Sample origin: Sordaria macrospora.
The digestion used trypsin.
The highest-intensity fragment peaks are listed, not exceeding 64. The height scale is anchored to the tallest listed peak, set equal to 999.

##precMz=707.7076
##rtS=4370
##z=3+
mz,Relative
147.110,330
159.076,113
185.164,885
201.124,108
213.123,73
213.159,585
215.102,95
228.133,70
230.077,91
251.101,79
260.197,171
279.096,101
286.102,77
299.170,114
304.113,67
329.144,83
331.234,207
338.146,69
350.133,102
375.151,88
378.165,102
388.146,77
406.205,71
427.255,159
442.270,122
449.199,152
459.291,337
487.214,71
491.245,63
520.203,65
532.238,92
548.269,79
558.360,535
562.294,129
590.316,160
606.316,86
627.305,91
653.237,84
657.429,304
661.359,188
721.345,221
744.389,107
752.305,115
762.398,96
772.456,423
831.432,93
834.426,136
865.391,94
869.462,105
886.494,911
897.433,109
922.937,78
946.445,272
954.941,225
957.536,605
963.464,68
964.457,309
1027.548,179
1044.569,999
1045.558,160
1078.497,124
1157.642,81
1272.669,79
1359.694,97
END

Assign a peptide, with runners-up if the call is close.
  VIVN[+0.9840]YATSDISANDVVQAIK - 98%

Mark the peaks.
147.110 y1, 159.076 int SA, 185.164 a2, 201.124 int IS, 213.159 b2, 215.102 int VN[+0.9840], 228.133 int VQ, 230.077 int ND, 251.101 int N[+0.9840]Y-CO, 260.197 y2, 279.096 int N[+0.9840]Y, 286.102 int TSD-H2O, 299.170 int VQA, 304.113 int TSD, 329.144 int NDV, 331.234 y3, 350.133 int N[+0.9840]YA, 375.151 int ATSD, 378.165 int VN[+0.9840]Y, 388.146 int SAND, 427.255 b4, 442.270 y4-NH3, 449.199 int VN[+0.9840]YA, 459.291 y4, 491.245 int IVN[+0.9840]Y, 558.360 y5, 590.316 b5, 657.429 y6, 661.359 b6, 744.389 b7-H2O, 762.398 b7, 772.456 y7, 831.432 b8-H2O, 869.462 y8-NH3, 886.494 y8, 946.445 b9-H2O, 957.536 y9, 964.457 b9, 1027.548 y10-NH3, 1044.569 y10, 1157.642 y11, 1272.669 y12, 1359.694 y13

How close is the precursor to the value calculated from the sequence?
Error in ppm: +0.4 (calculated m/z 707.7073).